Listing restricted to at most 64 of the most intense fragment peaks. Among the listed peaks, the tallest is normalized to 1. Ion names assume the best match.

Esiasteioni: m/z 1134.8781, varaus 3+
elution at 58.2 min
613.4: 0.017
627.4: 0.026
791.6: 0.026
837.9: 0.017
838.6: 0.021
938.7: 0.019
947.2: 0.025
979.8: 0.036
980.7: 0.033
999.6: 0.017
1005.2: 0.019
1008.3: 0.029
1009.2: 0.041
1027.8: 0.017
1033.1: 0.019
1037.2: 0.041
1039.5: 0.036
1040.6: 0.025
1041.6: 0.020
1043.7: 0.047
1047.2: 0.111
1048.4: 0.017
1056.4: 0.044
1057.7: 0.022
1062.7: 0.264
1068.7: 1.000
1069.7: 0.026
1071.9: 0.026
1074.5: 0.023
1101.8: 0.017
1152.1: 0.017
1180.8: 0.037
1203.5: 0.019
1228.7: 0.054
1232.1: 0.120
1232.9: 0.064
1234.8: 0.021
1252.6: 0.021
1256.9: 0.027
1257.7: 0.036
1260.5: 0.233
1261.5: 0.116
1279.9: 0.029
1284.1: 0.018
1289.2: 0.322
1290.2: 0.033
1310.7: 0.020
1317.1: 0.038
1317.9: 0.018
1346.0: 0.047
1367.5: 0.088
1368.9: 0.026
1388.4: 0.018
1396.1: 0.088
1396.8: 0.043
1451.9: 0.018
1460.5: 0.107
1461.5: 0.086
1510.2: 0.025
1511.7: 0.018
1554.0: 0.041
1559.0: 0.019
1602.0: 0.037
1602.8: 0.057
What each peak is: 1289.2 = b12+, 1260.5 = y23++, 1047.2 = b19++, 1460.5 = y26++, 1396.1 = b26-NH3++ or b26-H2O++, 1367.5 = y25++, 1602.0 = y29++, 1039.5 = y9+, 1290.2 = b12+ iso1, 1008.3 = y18++, 627.4 = y11++, 1040.6 = y9+ iso1, 1057.7 = y19++
First choice: SLPSVE[Carbamidomethyl]TLGC[Carbamidomethyl]TSVIC[Carbamidomethyl]SDKTGTLTTNQM[Oxidation]SVSR (outside chance) or [Carbamidomethyl]-SLPSVETLGC[Carbamidomethyl]TSVIC[Carbamidomethyl]SDKTGTLTTNQM[Oxidation]SVSR (outside chance)

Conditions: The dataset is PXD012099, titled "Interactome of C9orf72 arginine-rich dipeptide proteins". Sampled organism(s): Drosophila melanogaster. The sample: material: brain (adult neurons); genotype: elavGS-driven polyPR (90-100 repeats) with GSTAP tag; treatment: bait: polyPR; extract: tandem affinity purification (GSTAP). Proteins were cut into peptides with trypsin. The instrument was LTQ Orbitrap Velos, and the fragmentation method was CID. Fragment tolerance: 0.5 m/z.